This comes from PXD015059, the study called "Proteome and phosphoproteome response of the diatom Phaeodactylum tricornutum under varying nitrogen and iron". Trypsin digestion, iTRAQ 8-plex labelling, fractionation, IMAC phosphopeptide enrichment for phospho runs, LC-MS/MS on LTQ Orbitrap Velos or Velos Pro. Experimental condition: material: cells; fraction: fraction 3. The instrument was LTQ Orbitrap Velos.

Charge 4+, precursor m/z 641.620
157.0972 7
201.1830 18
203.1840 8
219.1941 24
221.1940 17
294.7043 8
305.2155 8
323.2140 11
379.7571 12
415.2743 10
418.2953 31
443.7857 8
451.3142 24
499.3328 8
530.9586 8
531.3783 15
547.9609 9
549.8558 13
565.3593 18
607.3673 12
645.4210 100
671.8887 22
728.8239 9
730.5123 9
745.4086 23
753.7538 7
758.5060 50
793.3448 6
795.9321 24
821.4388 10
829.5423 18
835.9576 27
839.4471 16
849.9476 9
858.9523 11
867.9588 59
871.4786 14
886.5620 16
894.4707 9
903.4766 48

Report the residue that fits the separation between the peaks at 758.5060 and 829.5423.
The spacing of 71.0363 matches alanine (A), whose residue mass is 71.0371.

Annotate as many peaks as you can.
451.31: y1 +K(+304.21), 565.36: y2 +N, 499.33: y3++ +K(+304.21), 549.86: y4++ +T, 607.37: y5++ +D, 671.89: y6++ +E, 745.41: y7++ +M(+15.99), 795.93: y8++ +T, 530.96: y8+++, 839.45: y9++ +S, 867.96: y10++ +G, 903.48: y11++ +A, 418.30: b1 +(+304.21)-I, 531.38: b2 +I, 645.42: b4 +GG, 758.51: b5 +I, 829.54: b6 +A, 886.56: b7 +G, 835.96: y10-CH4SO++, 858.95: y10-H2O++, 871.48: y11-CH4SO++, 894.47: y11-H2O++, 730.51: a5, 305.22: tag ion

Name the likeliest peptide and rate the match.
(+304.21)-IIGGIAGSTM(+15.99)EDTK(+304.21)NK(+304.21)
Probability: 99%

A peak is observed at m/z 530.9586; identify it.
m/z 530.9586, ion y8+++, the last 8 residues (TMEDTKNK), charge 3+.

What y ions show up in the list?
y1, y2, y3, y4, y5, y6, y7, y8, y9, y10 and y11.

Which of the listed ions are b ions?
b1, b2, b4, b5, b6 and b7.